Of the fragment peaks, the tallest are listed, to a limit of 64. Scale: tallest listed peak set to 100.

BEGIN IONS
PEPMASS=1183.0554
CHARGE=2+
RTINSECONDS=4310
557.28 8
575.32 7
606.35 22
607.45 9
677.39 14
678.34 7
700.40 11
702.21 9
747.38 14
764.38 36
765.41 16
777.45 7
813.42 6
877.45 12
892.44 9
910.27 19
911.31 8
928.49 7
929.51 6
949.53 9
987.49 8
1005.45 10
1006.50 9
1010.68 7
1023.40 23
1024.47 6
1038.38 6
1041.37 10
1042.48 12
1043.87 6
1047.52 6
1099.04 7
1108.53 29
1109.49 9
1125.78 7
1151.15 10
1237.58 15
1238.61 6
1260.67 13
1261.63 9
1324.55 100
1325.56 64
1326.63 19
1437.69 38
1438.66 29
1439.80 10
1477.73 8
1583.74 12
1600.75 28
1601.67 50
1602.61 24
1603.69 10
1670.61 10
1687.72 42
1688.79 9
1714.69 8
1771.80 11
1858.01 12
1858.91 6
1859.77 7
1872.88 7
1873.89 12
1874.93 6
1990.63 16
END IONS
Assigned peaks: 606.35 y5 | 607.45 y5 isotope | 677.39 y6 | 678.34 y6 isotope | 747.38 y7-NH3 or b8-H2O | 764.38 y7 | 877.45 y8 | 910.27 b9-H2O | 911.31 b9-H2O isotope | 928.49 b9 | 1023.40 b10-H2O | 1041.37 b10 | 1108.53 y10 | 1109.49 y10 isotope | 1125.78 y21++ | 1237.58 y11 | 1238.61 y11 isotope | 1324.55 y12 | 1325.56 y12 isotope | 1437.69 y13 | 1438.66 y13 isotope | 1583.74 b15-H2O or y14-NH3 | 1600.75 y14 | 1601.67 b15 | 1602.61 b15 isotope | 1858.01 y17 | 1858.91 y17 isotope | 1872.88 b18
Match: DGYTASGLYISEC(cam)ALSALQM(ox)AK
P(correct): 99%
Runners-up: nothing close
Modifications: carbamidomethylation on C13 and oxidation on M20; Chemical formula: C101H161N25O36S2; Calculated monoisotopic mass: 2364.0977 Da; Error: -0.6 ppm; Bonds covered: 12 of 21; Stretches of unproven order: G2-A5, S6-L8, C13-A14, Q19-K22

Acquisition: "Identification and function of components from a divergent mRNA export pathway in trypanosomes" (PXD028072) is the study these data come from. The analysed material came from Trypanosoma cruzi Dm28c. Affinity-purified proteins were run into 4–12% NuPAGE gel, silver-stained, excised and digested in-gel with trypsin; peptides were analysed by nano LC-MS/MS on C18 with an Orbitrap (data-dependent CID). Conditions of this sample: strain: Dm28c; genotype: wild type. Enzymatic digestion was performed using trypsin. MS/MS acquired on LTQ Orbitrap XL ETD. The fragment scans are low resolution (about ±0.5 m/z).